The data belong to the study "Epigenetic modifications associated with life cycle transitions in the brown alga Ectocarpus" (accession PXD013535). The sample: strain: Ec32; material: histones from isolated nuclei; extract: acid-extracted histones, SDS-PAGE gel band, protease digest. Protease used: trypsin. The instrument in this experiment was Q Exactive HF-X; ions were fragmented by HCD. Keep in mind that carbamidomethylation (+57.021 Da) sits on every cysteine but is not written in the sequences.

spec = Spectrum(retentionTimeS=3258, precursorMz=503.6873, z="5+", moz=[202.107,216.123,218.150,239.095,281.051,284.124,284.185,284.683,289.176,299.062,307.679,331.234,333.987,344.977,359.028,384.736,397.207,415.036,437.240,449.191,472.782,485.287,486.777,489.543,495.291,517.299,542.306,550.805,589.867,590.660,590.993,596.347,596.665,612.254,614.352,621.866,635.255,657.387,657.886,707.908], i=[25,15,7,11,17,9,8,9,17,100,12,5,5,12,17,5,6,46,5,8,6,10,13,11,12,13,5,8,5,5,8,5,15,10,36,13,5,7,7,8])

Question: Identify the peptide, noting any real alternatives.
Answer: KATLSSREVQTAVRLM(+15.99)LPGELAK, confident

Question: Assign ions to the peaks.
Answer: 218.150 = y_2 | 284.124 = internal-PGE | 307.679 = y_6(2+) | 331.234 = y_3 | 397.207 = internal-LPGE | 437.240 = b_8(2+) | 486.777 = b_9(2+) | 517.299 = y_5 | 550.805 = b_10(2+) | 589.867 = y_11-CH4SO(2+) | 590.993 = y_16(3+) | 596.665 = b_16(3+) | 614.352 = y_6 | 621.866 = y_11(2+) | 657.387 = y_12(2+) | 657.886 = y_12(2+) iso1 | 707.908 = y_13(2+)